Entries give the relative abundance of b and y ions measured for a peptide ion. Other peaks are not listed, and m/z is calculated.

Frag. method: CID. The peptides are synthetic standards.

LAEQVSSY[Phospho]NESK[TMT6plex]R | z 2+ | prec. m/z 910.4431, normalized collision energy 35
442.230 7 b4
532.377 5 y2
541.298 4 b5
619.409 17 y3
640.298 16 y8++
689.832 7 y9++
715.362 3 b7
748.451 6 y4
753.861 7 y10++
818.383 9 y11++
823.387 4 b12++
853.901 53 y12++
862.494 100 y5
1072.435 3 b9
1105.524 7 y6
1192.556 5 y7
1201.477 3 b10
1279.588 18 y8
1378.656 6 y9
1645.767 5 b12

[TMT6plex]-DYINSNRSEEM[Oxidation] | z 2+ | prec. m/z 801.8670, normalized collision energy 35
345.197 34 b1
508.260 10 b2
511.170 2 y4
546.785 15 b7++
590.301 4 b8++
621.345 20 b3
654.823 47 b9++
667.272 2 y5
719.344 100 b10++
735.387 14 b4
781.315 70 y6
822.419 5 b5
868.346 4 y7
936.462 2 b6
982.389 11 y8
1092.564 2 b7
1095.474 4 y9
1258.537 21 y10
1437.681 2 b10

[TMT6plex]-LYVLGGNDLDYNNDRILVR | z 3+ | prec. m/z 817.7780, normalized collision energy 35
328.732 17 y5++
343.254 7 b1
387.271 2 y3
500.355 5 y4
506.318 10 b2
581.820 100 y9++
605.386 15 b3
639.333 4 y10++
656.457 4 y5
695.875 35 y11++
718.470 14 b4
753.389 2 y12++
775.492 4 b5
832.513 3 b6
838.921 3 y14++
867.432 12 y15++
923.974 7 y16++
946.556 2 b7
973.508 4 y17++
976.489 5 b15++
1033.031 5 b16++
1055.040 14 y18++
1061.583 23 b8
1089.573 15 b17++
1139.107 28 b18++
1162.633 3 y9
1174.667 2 b9
1289.694 29 b10
1452.757 1 b11
1795.870 6 b14

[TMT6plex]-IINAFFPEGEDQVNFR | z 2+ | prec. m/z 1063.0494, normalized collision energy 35
343.254 16 b1
436.230 3 y3
456.338 16 b2
535.299 3 y4
570.381 29 b3
641.418 38 b4
663.357 66 y5
778.384 15 y6
788.487 64 b5
891.926 2 y15++
907.427 15 y7
935.555 81 b6
964.448 35 y8
1032.608 2 b7
1093.491 4 y9
1161.651 18 b8
1190.544 100 y10
1218.672 2 b9
1337.612 41 y11
1347.715 8 b10
1462.742 42 b11
1484.680 27 y12
1555.718 14 y13
1590.800 4 b12
1669.760 21 y14
1689.869 4 b13
1782.845 20 y15
1803.911 2 b14
1950.980 4 b15

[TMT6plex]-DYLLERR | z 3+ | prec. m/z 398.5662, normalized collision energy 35
166.114 83 y2++
175.119 42 y1
230.635 6 y3++
287.177 12 y4++
331.220 14 y2
343.719 8 y5++
345.197 100 b1
425.251 77 y6++
460.263 14 y3
508.260 55 b2
510.290 61 b6++
573.347 9 y4
621.345 45 b3
734.429 9 b4
863.471 26 b5

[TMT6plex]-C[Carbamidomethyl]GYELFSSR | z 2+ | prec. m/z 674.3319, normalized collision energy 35
248.629 2 y4++
262.151 4 y2
349.183 4 y3
369.693 2 y6++
390.201 25 b1
447.222 16 b2
479.735 9 y8++
496.251 12 y4
609.336 83 y5
610.286 49 b3
738.378 19 y6
739.328 100 b4
852.412 69 b5
901.441 11 y7
958.463 52 y8
999.481 54 b6
1086.513 21 b7
1173.545 17 b8

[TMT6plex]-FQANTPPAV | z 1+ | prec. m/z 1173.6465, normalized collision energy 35
377.239 3 b1
383.229 4 y4
505.297 10 b2
576.334 10 b3
690.377 35 b4
791.425 100 b5
888.478 3 b6
985.530 2 b7
1056.568 18 b8